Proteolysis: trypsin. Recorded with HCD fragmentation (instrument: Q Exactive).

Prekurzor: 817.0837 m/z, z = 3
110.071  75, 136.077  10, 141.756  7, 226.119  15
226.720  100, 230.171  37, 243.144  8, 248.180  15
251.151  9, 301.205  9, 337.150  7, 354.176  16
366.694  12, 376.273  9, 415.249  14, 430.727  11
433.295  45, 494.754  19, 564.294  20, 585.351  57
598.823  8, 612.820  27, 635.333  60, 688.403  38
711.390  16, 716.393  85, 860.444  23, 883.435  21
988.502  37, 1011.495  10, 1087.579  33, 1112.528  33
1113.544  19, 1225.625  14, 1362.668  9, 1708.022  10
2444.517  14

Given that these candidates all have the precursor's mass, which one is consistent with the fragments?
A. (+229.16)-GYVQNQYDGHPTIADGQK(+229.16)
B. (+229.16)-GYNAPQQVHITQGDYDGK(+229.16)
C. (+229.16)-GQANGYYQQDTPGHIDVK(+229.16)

(+229.16)-GYNAPQQVHITQGDYDGK(+229.16), candidate B. The number of matched b and y ions is 1 for A, 14 for B and 2 for C.

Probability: 0.99
Assigned peaks: 110.071 (immonium H); 635.333 (b4); 433.295 (y2); 988.502 (b7); 230.171 (cleaved tag); 1112.528 (y8); 1087.579 (b8); 612.820 (b9++); 860.444 (b6); 883.435 (y6); 564.294 (b3); 1113.544 (y8 isotope); 354.176 (internal PQQ); 711.390 (y4); 226.119 (internal PQ); 1225.625 (y9); 1011.495 (y7); 136.077 (immonium Y); 251.151 (internal HI); 1362.668 (y10); 376.273 (y1)